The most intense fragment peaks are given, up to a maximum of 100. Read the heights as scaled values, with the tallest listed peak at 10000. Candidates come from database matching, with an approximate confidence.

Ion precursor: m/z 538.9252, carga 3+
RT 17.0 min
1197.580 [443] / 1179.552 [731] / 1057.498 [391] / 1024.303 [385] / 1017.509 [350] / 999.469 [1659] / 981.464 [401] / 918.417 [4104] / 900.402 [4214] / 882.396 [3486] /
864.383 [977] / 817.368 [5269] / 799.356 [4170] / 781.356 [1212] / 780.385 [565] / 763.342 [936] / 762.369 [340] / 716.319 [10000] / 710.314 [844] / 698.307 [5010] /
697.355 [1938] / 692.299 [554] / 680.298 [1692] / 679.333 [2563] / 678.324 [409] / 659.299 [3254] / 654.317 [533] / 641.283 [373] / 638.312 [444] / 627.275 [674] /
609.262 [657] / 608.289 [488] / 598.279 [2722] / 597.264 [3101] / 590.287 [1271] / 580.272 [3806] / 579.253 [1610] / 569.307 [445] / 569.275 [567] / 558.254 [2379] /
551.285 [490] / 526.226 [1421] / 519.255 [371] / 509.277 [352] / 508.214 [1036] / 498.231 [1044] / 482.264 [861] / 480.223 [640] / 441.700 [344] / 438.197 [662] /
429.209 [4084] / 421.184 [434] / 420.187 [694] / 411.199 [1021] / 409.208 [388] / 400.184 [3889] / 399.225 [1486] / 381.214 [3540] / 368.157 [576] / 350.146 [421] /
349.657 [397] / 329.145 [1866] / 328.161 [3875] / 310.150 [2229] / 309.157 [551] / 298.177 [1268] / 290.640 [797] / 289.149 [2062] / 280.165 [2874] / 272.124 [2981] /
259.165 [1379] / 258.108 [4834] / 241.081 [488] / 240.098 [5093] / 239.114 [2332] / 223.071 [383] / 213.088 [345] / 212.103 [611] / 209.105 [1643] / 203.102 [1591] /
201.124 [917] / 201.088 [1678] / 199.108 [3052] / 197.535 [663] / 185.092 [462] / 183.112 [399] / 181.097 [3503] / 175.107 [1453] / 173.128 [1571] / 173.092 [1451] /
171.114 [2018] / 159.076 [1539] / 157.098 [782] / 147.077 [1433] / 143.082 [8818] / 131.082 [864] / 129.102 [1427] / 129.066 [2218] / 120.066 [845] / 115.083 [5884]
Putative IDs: {"AAEQPTVTTGTETHAT": "99%"}
PTMs: none | Explained intensity: 70% | Cleavages seen: 12 of 15 | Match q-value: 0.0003 | Protein: Uncharacterized protein (SMACR_06292, A0A8S8ZWH9) | Protein positions: 759-774 | Species: Sordaria macrospora
Annotation: 120.066 (y(1)), 131.082 (internal TG-CO), 143.082 (b(2)), 159.076 (internal TG), 171.114 (internal PT-CO), 173.092 (y(2)-H2O), 173.128 (internal TV-CO), 175.107 (internal TT-CO), 181.097 (internal PT-H2O), 183.112 (internal TV-H2O), 185.092 (internal TT-H2O), 199.108 (internal PT), 201.088 (internal AE), 201.124 (internal TV), 203.102 (internal TT), 209.105 (internal HA), 239.114 (internal TH), 240.098 (internal EQ-H2O), 258.108 (internal EQ), 272.124 (b(3)), 280.165 (internal PTV-H2O), 298.177 (internal PTV), 310.150 (y(3)-H2O), 328.161 (y(3)), 329.145 (internal AEQ), 349.657 (y(7)-H2O^2+), 350.146 (internal ETH-H2O), 368.157 (internal ETH), 399.225 (internal PTVT), 400.184 (b(4)), 411.199 (y(4)-H2O), 429.209 (y(4)), 558.254 (y(5)), 580.272 (b(6)-H2O), 598.279 (b(6)), 608.289 (y(12)^2+), 641.283 (y(6)-H2O), 659.299 (y(6)), 679.333 (b(7)-H2O), 697.355 (b(7)), 698.307 (y(7)-H2O), 716.319 (y(7)), 780.385 (b(8)-H2O), 799.356 (y(8)-H2O), 817.368 (y(8)), 900.402 (y(9)-H2O), 918.417 (y(9)), 999.469 (y(10)-H2O), 1197.580 (y(12)-H2O)

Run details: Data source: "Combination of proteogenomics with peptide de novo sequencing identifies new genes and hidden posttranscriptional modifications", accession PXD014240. This one is from Sordaria macrospora. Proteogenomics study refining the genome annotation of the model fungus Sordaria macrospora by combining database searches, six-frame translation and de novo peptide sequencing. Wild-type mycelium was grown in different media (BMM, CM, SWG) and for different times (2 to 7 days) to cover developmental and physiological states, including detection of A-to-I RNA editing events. Sample details: strain: R19027 (wild type); genotype: wild type; genome: PRJNA391581; material: mycelium; time: 7 days; medium: BMM liquid medium; method: trypsin digestion, pH 8. Digested with trypsin.